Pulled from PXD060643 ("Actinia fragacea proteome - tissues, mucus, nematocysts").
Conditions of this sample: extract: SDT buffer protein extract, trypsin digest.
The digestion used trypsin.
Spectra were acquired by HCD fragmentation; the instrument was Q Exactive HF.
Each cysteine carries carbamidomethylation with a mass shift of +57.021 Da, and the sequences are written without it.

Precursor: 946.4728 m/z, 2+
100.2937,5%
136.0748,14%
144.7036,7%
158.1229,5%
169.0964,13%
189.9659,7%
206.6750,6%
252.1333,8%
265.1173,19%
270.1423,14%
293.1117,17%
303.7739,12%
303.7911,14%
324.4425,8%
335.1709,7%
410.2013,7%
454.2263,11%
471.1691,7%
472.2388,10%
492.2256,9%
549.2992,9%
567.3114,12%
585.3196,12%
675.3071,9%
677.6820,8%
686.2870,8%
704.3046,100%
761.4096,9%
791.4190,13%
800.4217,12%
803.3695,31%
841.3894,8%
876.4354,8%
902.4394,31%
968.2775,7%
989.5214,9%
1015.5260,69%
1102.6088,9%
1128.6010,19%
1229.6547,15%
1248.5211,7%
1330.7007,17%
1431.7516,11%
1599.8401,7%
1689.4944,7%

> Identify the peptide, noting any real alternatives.
- YEPATTTIIVVPDEESK 90%

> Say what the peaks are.
492.2256 (y4), 704.3046 (y6), 803.3695 (y7), 902.4394 (y8), 1015.5260 (y9), 1128.6010 (y10), 1229.6547 (y11), 1330.7007 (y12), 1431.7516 (y13), 1599.8401 (y15), 800.4217 (y15²⁺), 293.1117 (b2), 686.2870 (y6-H2O), 791.4190 (y15-H2O²⁺), 265.1173 (a2), 169.0964 (int(PA)), 252.1333 (int(PAT-H2O)), 270.1423 (int(PAT)), 471.1691 (int(PDEE)), 472.2388 (int(PATTT)), 585.3196 (int(PATTTI)), 136.0748 (imm(Y))

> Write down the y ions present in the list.
y4, y6, y7, y8, y9, y10, y11, y12, y13 and y15.